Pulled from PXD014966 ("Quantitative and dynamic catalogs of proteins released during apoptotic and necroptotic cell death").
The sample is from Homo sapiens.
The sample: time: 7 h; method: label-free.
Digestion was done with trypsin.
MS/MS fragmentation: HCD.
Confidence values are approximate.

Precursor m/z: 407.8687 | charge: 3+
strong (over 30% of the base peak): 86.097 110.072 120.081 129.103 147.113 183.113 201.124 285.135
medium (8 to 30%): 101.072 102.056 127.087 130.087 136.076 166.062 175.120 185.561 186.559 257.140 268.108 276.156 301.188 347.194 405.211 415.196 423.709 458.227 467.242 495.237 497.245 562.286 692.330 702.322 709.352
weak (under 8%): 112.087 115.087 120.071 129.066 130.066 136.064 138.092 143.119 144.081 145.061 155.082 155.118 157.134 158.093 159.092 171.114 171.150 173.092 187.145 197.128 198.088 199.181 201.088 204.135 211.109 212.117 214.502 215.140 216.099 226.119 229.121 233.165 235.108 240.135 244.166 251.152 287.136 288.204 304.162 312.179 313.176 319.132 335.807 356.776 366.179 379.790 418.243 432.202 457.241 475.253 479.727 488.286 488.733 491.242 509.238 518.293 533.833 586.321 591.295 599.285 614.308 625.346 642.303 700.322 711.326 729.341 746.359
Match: EVFHFSQAEK - 0.99
Modifications: none
Formula: C56H80N14O17
Calculated mass: 1220.5826 Da
Precursor mass error: +1.4 ppm
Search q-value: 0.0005
From protein: E3 ubiquitin-protein transferase MAEA (MAEA, Q7L5Y9)
Stretches of unproven order: E1-V2
Interpreted peaks: 147.113 y1, 276.156 y2, 347.194 y3, 475.253 y4, 562.286 y5, 709.352 y6, 423.709 y7^2, 497.245 y8^2, 229.121 b2, 129.103 y1-H2O, 130.087 y1-NH3, 130.066 y2-NH3^2, 457.241 y4-H2O, 458.227 y4-NH3, 692.330 y6-NH3, 415.196 y7-NH3^2, 488.733 y8-NH3^2, 211.109 b2-H2O, 495.237 b4-H2O, 642.303 b5-H2O, 729.341 b6-H2O, 102.056 a1, 201.124 a2, 287.136 internal SQA, 432.202 internal FHF, 101.072 immonium Q, 110.072 immonium H, 120.081 immonium F